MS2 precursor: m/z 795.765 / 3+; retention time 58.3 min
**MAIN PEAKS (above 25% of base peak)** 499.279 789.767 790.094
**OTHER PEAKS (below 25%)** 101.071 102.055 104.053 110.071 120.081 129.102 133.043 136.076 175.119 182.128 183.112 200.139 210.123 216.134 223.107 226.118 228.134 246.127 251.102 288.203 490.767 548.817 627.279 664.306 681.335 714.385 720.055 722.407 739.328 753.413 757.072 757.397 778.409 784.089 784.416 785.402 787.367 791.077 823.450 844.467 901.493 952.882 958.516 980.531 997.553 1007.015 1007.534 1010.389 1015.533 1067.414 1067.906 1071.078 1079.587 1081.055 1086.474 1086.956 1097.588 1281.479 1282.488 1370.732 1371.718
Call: QVKNNNPFSFLVPPKESQRR
Certainty: probable, 90%
Alternatives: none
Mods: none; Cleavages seen: 9 of 19; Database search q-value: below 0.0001; Observed mass: 2384.273 Da
Explained peaks:
| m/z | ion |
|---|---|
| 101.071 | a1 |
| 102.055 | immonium E |
| 120.081 | immonium F |
| 175.119 | y1 |
| 200.139 | a2 |
| 210.123 | b2-H2O |
| 228.134 | b2 |
| 490.767 | y8-NH3^2 |
| 499.279 | y8^2 |
| 548.817 | y9^2 |
| 681.335 | b6-NH3 |
| 720.055 | y18^3 |
| 722.407 | y12^2 |
| 789.767 | p-H2O^3 |
| 790.094 | p-NH3^3 |
| 844.467 | y14^2 |
| 901.493 | y15^2 |
| 958.516 | y16^2 |
| 980.531 | y8-NH3 |
| 997.553 | y8 |
| 1007.015 | y17-NH3^2 |
| 1015.533 | y17^2 |
| 1071.078 | y18-NH3^2 |
| 1079.587 | y18^2 |
| 1097.588 | b19-NH3^2 |
| 1370.732 | b12-H2O |
| 1371.718 | b12-NH3 |

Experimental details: Proteolysis: trypsin. Recorded with HCD fragmentation (instrument: Orbitrap Exploris 480).